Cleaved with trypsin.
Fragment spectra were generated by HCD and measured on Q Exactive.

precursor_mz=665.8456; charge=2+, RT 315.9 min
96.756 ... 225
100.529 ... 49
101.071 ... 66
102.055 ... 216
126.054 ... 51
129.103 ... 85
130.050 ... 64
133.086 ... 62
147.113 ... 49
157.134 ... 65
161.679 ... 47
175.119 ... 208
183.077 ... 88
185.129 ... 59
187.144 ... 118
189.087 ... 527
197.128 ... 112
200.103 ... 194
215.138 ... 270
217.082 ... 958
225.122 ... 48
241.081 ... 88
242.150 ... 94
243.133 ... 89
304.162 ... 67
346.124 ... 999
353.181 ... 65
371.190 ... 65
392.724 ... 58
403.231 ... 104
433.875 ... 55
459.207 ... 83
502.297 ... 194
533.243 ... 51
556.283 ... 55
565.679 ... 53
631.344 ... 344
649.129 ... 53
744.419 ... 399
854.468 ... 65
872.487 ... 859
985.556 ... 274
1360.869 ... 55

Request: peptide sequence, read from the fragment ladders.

The precursor has m/z 665.8456 and charge 2+, which gives a neutral mass of 1329.677 Da.

y series, C-terminal residue first, counted from water plus a proton (19.018):
y1 175.119: +156.101 = R
y2 304.162: +129.043 = E
y3 403.231: +99.069 = V
y4 502.297: +99.066 = V
y5 631.344: +129.047 = E
y6 744.419: +113.075 = L/I
y7 872.487: +128.068 = Q
y8 985.556: +113.069 = L/I
Subtracting the last y ion from MH+: 345.13 = residues left unassigned

b ions: N-terminus first, starting mass one proton (1.007):
b2 217.082: +216.075 = a gap that fits D + T, or E + S (order open)
b3 346.124: +129.042 = E
b4 459.207: +113.083 = L/I

From these steps alone: <216.075>ELQLEVVER. L stands for leucine or isoleucine, which have the same mass.

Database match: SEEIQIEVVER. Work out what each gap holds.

SE weighs 216.075, for the gap of 216.075.
Total: 1329.678 Da calculated, 1329.677 Da from the precursor.

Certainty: very strong, 99%
Marked peaks:
immonium Q	101.071
immonium E	102.055
y1	175.119
a2	189.087
int(EI-CO)	215.138
b2	217.082
int(EI-H2O)	225.122
int(IQ)	242.150
int(EI)	243.133
y2	304.162
b3	346.124
int(EIQ-H2O)	353.181
int(EIQ)	371.190
y3	403.231
b4	459.207
y4	502.297
y5	631.344
y6	744.419
y7-H2O	854.468
y7	872.487
y8	985.556